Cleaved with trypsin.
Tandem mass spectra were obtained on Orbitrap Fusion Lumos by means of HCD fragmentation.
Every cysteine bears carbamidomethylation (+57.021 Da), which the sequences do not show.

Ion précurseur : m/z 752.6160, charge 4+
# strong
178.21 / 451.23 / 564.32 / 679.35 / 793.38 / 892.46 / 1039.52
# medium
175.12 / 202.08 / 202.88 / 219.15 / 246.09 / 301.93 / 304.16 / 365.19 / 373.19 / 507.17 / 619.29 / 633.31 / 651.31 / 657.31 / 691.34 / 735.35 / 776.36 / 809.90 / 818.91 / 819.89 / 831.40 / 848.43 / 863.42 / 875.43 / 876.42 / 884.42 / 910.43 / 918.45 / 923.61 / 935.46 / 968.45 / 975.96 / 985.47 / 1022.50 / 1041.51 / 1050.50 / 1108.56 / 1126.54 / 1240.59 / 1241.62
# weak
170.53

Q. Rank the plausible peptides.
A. QVHPDTGISSK[GG]AMGIMNSFVNDIFER (0.99)

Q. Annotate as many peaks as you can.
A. 793.38 [y6], 892.46 [y7], 564.32 [y4], 679.35 [y5], 451.23 [y3], 1039.52 [y8], 848.43 [b8], 1126.54 [y9], 365.19 [b3], 818.91 [b15(2+)], 1240.59 [y10], 735.35 [b7], 831.40 [b8-17], 175.12 [y1], 1022.50 [b10], 975.96 [b18-18(2+)], 884.42 [b16(2+)], 809.90 [b15-18(2+)], 776.36 [y6-17], 935.46 [b9], 1108.56 [y9-18], 246.09 [internal MN], 202.08 [internal NS], 875.43 [y7-17], 863.42 [y15-18(2+)], 304.16 [y2], 373.19 [internal AMGI]

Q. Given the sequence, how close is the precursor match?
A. Theory gives m/z 752.6155; the error is then +0.7 ppm.

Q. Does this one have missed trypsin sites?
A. Count: 0.

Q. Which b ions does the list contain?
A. b3, b7, b8, b9, b10, b15 and b16.